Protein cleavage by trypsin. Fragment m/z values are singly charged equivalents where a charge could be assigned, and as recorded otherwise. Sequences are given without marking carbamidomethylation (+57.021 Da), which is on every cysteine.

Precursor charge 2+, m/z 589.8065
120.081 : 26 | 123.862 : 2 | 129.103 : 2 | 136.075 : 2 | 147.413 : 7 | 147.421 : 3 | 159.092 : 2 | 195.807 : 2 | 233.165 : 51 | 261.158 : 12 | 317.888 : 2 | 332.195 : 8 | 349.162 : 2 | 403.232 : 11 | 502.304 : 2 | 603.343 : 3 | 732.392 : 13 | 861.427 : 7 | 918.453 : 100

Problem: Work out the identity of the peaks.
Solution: 332.20 = y4 | 403.23 = y5 +A | 502.30 = y6 +V | 603.34 = y7 +T | 732.39 = y8 +E | 861.43 = y9 +E | 261.16 = b2 +FI | 918.45 = b9 | 129.10 = y1-18 | 233.17 = a2 | 120.08 = immonium F

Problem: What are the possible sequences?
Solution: {"FIGEETVAAGGK": "secure"}

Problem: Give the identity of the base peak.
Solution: The m/z 918.453 peak is b9, meaning the first 9 residues (FIGEETVAA), charge 1+.

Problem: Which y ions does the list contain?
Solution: y4, y5, y6, y7, y8 and y9.

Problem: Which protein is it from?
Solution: Inositol-1-monophosphatase (LOC113492218, A0A7E5VAT8, Trichoplusia ni), residues 66 to 77.